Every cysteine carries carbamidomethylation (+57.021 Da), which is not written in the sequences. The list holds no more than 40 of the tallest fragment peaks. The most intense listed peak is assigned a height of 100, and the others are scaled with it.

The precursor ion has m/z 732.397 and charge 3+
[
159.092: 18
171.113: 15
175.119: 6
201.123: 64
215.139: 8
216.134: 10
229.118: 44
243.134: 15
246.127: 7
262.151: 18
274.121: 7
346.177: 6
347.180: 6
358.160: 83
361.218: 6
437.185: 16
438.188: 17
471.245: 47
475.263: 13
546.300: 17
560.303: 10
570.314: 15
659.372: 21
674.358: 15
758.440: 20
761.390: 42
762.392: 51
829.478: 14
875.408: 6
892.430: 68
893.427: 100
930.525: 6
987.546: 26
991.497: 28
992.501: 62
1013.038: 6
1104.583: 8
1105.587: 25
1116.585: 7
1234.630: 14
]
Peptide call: AVISKPAPEWEGTAVVNGELK
Conf.: 90%
Mods: none
Calculated mass: 2194.1634 Da
From protein: thioredoxin-dependent peroxiredoxin (NEZAVI_LOCUS15086, A0A9P0HSS7)
Precursor neutral mass: 2194.169 Da
Fragment ions: 159.092 -> Imm-W | 171.113 -> b2 | 560.303 -> y5 | 659.372 -> y6 | 758.440 -> y7 | 829.478 -> y8 | 930.525 -> y9 | 987.546 -> y10 | 1013.038 -> y19++ | 1116.585 -> y11
Likely interfering peptide: DIELVMSQANVSR, charge 2, m/z 731.37; its peaks: 175.119 -> y1 | 229.118 -> b2 | 262.151 -> y2 | 358.160 -> b3 | 361.218 -> y3 | 471.245 -> b4 | 475.263 -> y4 | 546.300 -> y5 | 570.314 -> b5 | 674.358 -> y6 | 761.390 -> y7 | 892.430 -> y8 | 991.497 -> y9 | 1104.583 -> y10

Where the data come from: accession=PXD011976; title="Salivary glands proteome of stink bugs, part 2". Sample species: Nezara viridula. Experimental condition: material: salivary glands; sex and stage: mature female; extract: soluble protein extract, trypsin digest. The digestion used trypsin. Spectra were acquired on Q Exactive Plus.